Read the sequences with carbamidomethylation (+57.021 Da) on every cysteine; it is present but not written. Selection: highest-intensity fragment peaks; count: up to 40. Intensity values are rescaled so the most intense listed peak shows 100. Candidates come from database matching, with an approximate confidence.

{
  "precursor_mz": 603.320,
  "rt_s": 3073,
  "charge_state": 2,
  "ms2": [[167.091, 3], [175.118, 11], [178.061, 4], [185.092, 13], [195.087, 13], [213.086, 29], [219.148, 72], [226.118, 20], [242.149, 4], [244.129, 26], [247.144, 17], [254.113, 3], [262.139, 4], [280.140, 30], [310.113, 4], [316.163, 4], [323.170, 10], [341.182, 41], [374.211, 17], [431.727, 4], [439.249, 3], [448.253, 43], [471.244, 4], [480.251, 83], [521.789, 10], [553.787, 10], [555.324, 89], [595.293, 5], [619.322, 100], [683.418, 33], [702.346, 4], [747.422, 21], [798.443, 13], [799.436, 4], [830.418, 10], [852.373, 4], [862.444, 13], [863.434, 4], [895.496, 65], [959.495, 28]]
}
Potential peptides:
  VFPDKPVTM[+15.9949]R (firm)
Elemental formula: C54H88N14O15S; Calculated monoisotopic mass: 1204.6274 Da; Matched intensity: 85%; Precursor neutral mass: 1204.625 Da; Residues the ladder does not order: P6-M9
Peak identities: y1 = 175.118, int(PD-CO) = 185.092, int(PD) = 213.086, a2 = 219.148, int(DK) = 244.129, b2 = 247.144, int(PDK) = 341.182, y6++ = 374.211, y7++ = 431.727, y8-CH4SO++ = 448.253, y8-H2O++ = 471.244, y8++ = 480.251, y9-CH4SO++ = 521.789, y9++ = 553.787, y5-CH4SO = 555.324, y5 = 619.322, y6-CH4SO = 683.418, y6 = 747.422, y7-CH4SO = 798.443, y7 = 862.444, y8-CH4SO = 895.496, y8 = 959.495

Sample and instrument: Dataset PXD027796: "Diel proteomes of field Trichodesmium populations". Hand-picked colonies rinsed in filtered seawater, collected on 0.2 µm filters and flash frozen; SDS protein extraction, tube-gel trypsin digestion; 4 h C18 nanoLC gradient on a Q Exactive HF, MS1 m/z 380-1280, data-dependent acquisition. Sample details: organism: Trichodesmium; material: colonies of mixed morphology; setting: open ocean surface, subtropical Atlantic; extract: SDS protein extract, tryptic digest. Digestion: trypsin. The peptides were measured on Q Exactive HF.